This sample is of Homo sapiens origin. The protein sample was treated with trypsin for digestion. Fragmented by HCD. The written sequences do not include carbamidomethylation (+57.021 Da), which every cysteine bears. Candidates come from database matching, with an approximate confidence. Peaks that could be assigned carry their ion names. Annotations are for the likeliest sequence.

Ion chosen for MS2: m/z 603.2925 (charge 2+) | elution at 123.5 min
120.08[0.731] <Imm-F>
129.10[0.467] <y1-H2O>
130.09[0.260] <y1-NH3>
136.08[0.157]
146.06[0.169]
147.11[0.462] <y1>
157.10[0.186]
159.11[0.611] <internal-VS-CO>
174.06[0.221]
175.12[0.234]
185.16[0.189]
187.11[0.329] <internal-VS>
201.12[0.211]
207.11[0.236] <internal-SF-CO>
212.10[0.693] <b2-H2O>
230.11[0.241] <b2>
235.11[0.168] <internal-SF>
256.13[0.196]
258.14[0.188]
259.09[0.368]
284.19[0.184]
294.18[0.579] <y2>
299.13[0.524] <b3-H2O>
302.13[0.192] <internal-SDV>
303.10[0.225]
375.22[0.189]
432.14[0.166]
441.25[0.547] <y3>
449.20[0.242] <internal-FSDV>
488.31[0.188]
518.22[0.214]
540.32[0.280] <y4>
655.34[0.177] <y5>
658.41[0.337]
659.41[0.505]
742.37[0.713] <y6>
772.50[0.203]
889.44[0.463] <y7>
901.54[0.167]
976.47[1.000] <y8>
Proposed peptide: [Carbamyl]-SVSFSDVFFK (99%)
Elemental formula: C57H80N12O17
Calculated monoisotopic mass: 1204.5764 Da
Precursor error: -5.0 ppm
Cleavages seen: 8 of 9
Measured neutral mass: 1204.570 Da